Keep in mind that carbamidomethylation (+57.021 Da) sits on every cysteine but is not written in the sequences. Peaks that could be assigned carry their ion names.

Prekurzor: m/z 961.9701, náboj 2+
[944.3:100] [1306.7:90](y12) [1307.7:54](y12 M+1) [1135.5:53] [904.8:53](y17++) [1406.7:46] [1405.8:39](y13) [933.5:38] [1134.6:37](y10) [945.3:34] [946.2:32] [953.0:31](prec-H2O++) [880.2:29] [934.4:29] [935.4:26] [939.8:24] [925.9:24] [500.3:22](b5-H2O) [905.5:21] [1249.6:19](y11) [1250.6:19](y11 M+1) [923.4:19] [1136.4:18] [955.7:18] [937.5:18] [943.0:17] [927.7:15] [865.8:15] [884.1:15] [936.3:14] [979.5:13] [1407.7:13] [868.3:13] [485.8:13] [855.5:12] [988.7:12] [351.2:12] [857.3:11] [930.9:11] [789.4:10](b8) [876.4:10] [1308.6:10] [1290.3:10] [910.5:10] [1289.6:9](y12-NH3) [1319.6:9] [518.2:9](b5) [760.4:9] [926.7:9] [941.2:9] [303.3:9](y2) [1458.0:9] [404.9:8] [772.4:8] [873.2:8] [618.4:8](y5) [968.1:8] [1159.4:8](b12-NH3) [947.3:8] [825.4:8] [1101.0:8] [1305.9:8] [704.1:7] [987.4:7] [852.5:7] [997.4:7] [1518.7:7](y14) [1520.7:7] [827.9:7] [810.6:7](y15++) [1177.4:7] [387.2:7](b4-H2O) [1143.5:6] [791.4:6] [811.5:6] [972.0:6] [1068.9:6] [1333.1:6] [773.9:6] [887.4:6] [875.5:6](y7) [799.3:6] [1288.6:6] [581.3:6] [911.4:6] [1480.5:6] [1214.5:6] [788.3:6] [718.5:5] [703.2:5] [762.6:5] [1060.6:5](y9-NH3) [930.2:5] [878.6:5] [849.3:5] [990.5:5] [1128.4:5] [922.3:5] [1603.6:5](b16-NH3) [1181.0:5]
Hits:
#1 DSTTIVGDGTTQEEVSKR (prob. 99%)
Molecular formula: C77H131N23O34
Monoisotopic mass: 1921.9229 Da
Bond coverage: 10 of 17
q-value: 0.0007
Observed mass: 1921.926 Da

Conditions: The specimen is from Ceratopteris richardii. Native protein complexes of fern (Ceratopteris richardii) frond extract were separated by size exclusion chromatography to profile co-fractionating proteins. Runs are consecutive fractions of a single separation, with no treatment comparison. Sample conditions: run type: fraction series; material: frond extract; extract: native extract, size exclusion chromatography. Peptides were generated by digestion with trypsin. MS instrument: Orbitrap Fusion. MS2 resolution: low (0.5 m/z tolerance).